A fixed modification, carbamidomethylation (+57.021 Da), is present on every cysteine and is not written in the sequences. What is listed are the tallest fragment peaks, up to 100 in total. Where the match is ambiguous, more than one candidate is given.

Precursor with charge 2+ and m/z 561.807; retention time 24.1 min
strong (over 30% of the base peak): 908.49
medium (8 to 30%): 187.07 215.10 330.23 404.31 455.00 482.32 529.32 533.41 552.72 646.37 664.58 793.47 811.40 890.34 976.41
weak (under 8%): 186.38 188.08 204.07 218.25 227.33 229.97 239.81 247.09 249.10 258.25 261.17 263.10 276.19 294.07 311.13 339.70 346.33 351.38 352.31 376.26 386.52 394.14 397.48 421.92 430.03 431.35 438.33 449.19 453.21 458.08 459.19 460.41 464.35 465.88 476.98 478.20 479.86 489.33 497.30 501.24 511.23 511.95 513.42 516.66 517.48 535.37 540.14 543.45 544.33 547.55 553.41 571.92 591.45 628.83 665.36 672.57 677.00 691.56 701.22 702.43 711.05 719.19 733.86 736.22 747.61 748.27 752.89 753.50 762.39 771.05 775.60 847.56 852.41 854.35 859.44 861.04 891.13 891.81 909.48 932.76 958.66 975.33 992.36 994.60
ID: TIDFLEKEK (99%)
Chemical formula: C51H83N11O17
Share of listed intensity explained: 49%
Bond coverage: 7 of 8
Source protein: Leucine--tRNA ligase (leuS, A0A1F2PEZ4)
Protein's organism: Acetobacterium wieringae
Fragment ions:
| m/z | ion |
|---|---|
| 908.49 | y7 |
| 793.47 | y6 |
| 455.00 | y7++ |
| 552.72 | p-H2O++ |
| 187.07 | a2 |
| 646.37 | y5 |
| 330.23 | b3 |
| 533.41 | y4 |
| 215.10 | b2 |
| 976.41 | b8 |
| 404.31 | y3 |
| 459.19 | b4-H2O |
| 276.19 | y2 |
| 909.48 | y7 iso1 |

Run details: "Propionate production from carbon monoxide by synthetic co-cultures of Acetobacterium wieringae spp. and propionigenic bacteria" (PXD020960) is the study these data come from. The study covers Acetobacterium wieringae and Anaerotignum neopropionicum DSM 3847. The study asks how a synthetic co-culture of the carboxydotrophic acetogen Acetobacterium wieringae strain JM and the propionigenic Anaerotignum neopropionicum converts carbon monoxide into propionate. Co-cultures grown on CO with acetate were sampled for proteomics at the acetogenic phase (day 4) and at later propionigenic phases (days 11 and 15); gel lanes were cut into slices and measured separately. Recorded for this sample: strain: Acetobacterium wieringae strain JM + Anaerotignum neopropionicum DSM 3847; material: cell pellet; treatment: carbon monoxide with 20 mM acetate; medium: basal medium with 1 mM formate, 0.1 g/L yeast extract, 20 mM acetate, CO/N2/CO2 (50:30:20) headspace; time: day 4; extract: SDS lysate, in-gel trypsin digest; fraction: gel slice 1. The peptides come from proteins digested with trypsin. Acquisition details: instrument LTQ Orbitrap, fragmentation CID. Fragments were measured at unit resolution, so match them within 0.5 m/z.